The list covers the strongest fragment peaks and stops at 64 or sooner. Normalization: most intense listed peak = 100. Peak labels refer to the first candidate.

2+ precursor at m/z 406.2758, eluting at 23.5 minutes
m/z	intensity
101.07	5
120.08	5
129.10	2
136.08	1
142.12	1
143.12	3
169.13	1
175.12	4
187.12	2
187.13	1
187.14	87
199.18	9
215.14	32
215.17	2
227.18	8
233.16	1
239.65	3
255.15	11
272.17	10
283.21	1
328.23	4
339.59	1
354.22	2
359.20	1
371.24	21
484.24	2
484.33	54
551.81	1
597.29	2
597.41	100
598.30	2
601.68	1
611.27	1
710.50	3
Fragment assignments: y(1) 175.12 | a(2) 187.14 | int LL-CO 199.18 | b(2) 215.14 | int LL 227.18 | y(2)-NH3 255.15 | y(2) 272.17 | b(3) 328.23 | y(3)-NH3 354.22 | y(3) 371.24 | y(4) 484.33 | y(5) 597.41 | y(6) 710.50
ID: TLLLVPR (0.99)
Error: +5.3 ppm | Intensity explained: 90% | Residues whose order the peaks leave open: none

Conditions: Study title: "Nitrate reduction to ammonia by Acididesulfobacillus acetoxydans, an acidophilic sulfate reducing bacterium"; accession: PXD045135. The sample was taken from Acididesulfobacillus acetoxydans. Sample details: strain: DSM 29876; material: cells; medium: anoxic basal medium with glycerol and yeast extract; time: mid-exponential phase; treatment: nitrate as electron acceptor (20 mM nitrate). Peptides were produced with trypsin as the protease. Spectra were recorded on Orbitrap Exploris 480 using HCD fragmentation.